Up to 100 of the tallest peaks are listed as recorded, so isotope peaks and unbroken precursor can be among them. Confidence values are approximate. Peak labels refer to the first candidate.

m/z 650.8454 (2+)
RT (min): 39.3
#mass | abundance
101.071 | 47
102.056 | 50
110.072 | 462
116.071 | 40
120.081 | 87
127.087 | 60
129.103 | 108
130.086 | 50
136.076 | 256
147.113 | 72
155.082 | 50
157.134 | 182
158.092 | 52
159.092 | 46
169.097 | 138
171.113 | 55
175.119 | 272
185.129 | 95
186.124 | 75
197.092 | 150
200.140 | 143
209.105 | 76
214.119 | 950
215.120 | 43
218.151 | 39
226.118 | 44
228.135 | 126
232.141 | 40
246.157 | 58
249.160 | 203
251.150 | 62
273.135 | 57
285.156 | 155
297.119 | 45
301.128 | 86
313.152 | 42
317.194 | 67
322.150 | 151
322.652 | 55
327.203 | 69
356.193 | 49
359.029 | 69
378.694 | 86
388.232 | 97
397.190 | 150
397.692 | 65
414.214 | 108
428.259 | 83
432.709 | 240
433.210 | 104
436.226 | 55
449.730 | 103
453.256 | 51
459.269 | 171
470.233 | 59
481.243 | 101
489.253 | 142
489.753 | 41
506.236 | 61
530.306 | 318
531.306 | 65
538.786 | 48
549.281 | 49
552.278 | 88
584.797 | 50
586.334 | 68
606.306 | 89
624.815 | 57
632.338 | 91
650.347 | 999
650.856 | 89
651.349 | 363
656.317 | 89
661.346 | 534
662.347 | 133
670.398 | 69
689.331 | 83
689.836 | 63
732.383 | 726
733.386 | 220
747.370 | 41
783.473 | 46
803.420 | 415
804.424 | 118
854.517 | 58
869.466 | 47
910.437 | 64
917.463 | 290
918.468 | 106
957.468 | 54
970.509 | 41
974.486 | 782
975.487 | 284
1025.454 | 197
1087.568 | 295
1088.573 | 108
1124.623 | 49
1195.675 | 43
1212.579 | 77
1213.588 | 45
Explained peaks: 175.12: y1 +R | 246.16: y2 +A | 317.19: y3 +A | 388.23: y4 +A | 459.27: y5 +A | 530.31: y6 +A | 661.35: y7 +M | 732.38: y8 +A | 803.42: y9 +A | 917.46: y10 +N | 974.49: y11 +G | 1087.57: y12 +L | 214.12: b2 +VN | 327.20: b3 +L | 158.09: y1-NH3 | 197.09: b2-NH3 | 481.24: b5-NH3 | 552.28: b6-NH3 | 186.12: a2 | 171.11: internal LG | 200.14: internal NL-CO | 228.14: internal NL | 285.16: internal NLG | 356.19: internal LGNA | 215.12: b2 M+1 | 531.31: y6 M+1 | 662.35: y7 M+1 | 733.39: y8 M+1 | 804.42: y9 M+1 | 918.47: y10 M+1 | 975.49: y11 M+1 | 1088.57: y12 M+1
Suggested sequence: VNLGNAAMAAAAAR (99%)
Modified residues: none
Molecular formula: C53H93N19O17S
Theoretical neutral mass: 1299.6718 Da
Mass error: +3.5 ppm
Matched intensity: 50%
Residues whose order the peaks leave open: V1-N2

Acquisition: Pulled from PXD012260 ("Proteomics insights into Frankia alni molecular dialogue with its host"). Source species: Frankia alni ACN14a. Sample conditions: strain: ACN14a. The peptides result from digestion with trypsin. Spectra were acquired on Q Exactive.